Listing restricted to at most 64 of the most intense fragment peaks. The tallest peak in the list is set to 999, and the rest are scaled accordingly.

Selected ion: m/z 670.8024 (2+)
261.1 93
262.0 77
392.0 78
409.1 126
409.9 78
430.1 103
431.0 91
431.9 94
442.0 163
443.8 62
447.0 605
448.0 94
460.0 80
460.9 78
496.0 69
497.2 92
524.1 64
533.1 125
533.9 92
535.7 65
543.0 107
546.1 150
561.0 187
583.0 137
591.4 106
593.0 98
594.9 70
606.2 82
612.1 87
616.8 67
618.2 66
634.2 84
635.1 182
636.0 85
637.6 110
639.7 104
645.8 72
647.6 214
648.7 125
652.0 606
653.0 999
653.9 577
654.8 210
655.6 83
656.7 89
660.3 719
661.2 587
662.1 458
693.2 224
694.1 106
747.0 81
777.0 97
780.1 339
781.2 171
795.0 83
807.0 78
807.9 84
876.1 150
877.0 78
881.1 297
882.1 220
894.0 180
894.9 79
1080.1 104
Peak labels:
447.0: y4
546.1: y5
693.2: y6
780.1: y7
460.0: b5
561.0: b6
795.0: b8
618.2: y12-H2O^2+
442.0: b5-H2O
543.0: b6-H2O
876.1: b9-H2O
431.9: a5 or y8-H2O^2+
448.0: y4 iso1
694.1: y6 iso1
781.2: y7 iso1
877.0: b9-H2O iso1
Top hit: SADDATSFVGENK, 0.99
Formula: C55H85N15O24
Mass error: +0.8 ppm
Intensity explained: 24%
Bond coverage: 5 of 12
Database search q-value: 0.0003

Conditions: The peptides result from digestion with trypsin. Method used for fragmentation: CID. Fragments were measured at unit resolution, so match them within 0.5 m/z.